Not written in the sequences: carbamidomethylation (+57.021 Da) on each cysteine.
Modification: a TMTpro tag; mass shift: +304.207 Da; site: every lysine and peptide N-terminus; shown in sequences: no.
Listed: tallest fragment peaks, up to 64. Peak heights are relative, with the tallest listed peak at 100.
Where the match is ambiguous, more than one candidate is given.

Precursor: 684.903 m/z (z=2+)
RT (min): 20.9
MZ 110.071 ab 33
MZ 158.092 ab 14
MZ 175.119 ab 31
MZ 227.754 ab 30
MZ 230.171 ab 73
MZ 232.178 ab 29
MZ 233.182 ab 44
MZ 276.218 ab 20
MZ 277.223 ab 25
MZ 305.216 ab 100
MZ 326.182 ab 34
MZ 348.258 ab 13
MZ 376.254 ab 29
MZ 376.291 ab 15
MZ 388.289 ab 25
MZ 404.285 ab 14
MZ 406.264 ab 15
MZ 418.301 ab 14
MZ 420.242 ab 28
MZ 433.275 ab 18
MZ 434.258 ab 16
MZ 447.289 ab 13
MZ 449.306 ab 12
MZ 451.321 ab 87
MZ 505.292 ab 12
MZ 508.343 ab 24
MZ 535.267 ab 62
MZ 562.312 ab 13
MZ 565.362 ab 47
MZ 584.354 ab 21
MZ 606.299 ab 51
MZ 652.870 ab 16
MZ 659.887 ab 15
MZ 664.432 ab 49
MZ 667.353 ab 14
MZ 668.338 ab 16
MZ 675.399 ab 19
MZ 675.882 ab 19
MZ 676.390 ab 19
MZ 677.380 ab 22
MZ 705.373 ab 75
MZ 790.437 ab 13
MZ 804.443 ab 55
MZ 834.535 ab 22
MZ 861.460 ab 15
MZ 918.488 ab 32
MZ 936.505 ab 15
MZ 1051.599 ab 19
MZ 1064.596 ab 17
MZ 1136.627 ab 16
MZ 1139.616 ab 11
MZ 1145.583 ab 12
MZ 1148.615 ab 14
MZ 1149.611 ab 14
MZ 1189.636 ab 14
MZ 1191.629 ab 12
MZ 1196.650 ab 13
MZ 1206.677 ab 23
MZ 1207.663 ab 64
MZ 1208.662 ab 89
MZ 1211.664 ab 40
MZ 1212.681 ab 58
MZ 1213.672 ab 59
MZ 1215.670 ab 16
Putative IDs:
1. DDAVVNK (good, 95%)
Modified residues: only the fixed ones
Calculated monoisotopic mass: 1367.7906 Da
Explained intensity: 35%
Protein: Protein NEDD1 (NEDD1, Q8NHV4)
Location: 415-421
Matched peaks:
MZ 110.071 ab 33 id ?
MZ 158.092 ab 14 id ?
MZ 175.119 ab 31 id ?
MZ 227.754 ab 30 id ?
MZ 230.171 ab 73 id ?
MZ 232.178 ab 29 id ?
MZ 233.182 ab 44 id ?
MZ 276.218 ab 20 id ?
MZ 277.223 ab 25 id ?
MZ 305.216 ab 100 id intact tag
MZ 326.182 ab 34 id ?
MZ 348.258 ab 13 id ?
MZ 376.254 ab 29 id ?
MZ 376.291 ab 15 id ?
MZ 388.289 ab 25 id ?
MZ 404.285 ab 14 id ?
MZ 406.264 ab 15 id ?
MZ 418.301 ab 14 id ?
MZ 420.242 ab 28 id b1
MZ 433.275 ab 18 id ?
MZ 434.258 ab 16 id ?
MZ 447.289 ab 13 id ?
MZ 449.306 ab 12 id ?
MZ 451.321 ab 87 id y1
MZ 505.292 ab 12 id ?
MZ 508.343 ab 24 id ?
MZ 535.267 ab 62 id b2
MZ 562.312 ab 13 id ?
MZ 565.362 ab 47 id y2
MZ 584.354 ab 21 id ?
MZ 606.299 ab 51 id b3
MZ 652.870 ab 16 id ?
MZ 659.887 ab 15 id ?
MZ 664.432 ab 49 id y3
MZ 667.353 ab 14 id ?
MZ 668.338 ab 16 id ?
MZ 675.399 ab 19 id ?
MZ 675.882 ab 19 id ?
MZ 676.390 ab 19 id prec-NH3²⁺
MZ 677.380 ab 22 id a4
MZ 705.373 ab 75 id b4
MZ 790.437 ab 13 id ?
MZ 804.443 ab 55 id b5
MZ 834.535 ab 22 id y5
MZ 861.460 ab 15 id ?
MZ 918.488 ab 32 id b6
MZ 936.505 ab 15 id ?
MZ 1051.599 ab 19 id ?
MZ 1064.596 ab 17 id ?
MZ 1136.627 ab 16 id ?
MZ 1139.616 ab 11 id ?
MZ 1145.583 ab 12 id ?
MZ 1148.615 ab 14 id ?
MZ 1149.611 ab 14 id ?
MZ 1189.636 ab 14 id ?
MZ 1191.629 ab 12 id ?
MZ 1196.650 ab 13 id ?
MZ 1206.677 ab 23 id ?
MZ 1207.663 ab 64 id ?
MZ 1208.662 ab 89 id ?
MZ 1211.664 ab 40 id ?
MZ 1212.681 ab 58 id ?
MZ 1213.672 ab 59 id ?
MZ 1215.670 ab 16 id ?

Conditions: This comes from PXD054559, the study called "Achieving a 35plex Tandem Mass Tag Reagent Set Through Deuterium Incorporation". Organism of origin: Homo sapiens. Sample conditions: material: cells. The digestion used trypsin. Fragmentation mode: HCD.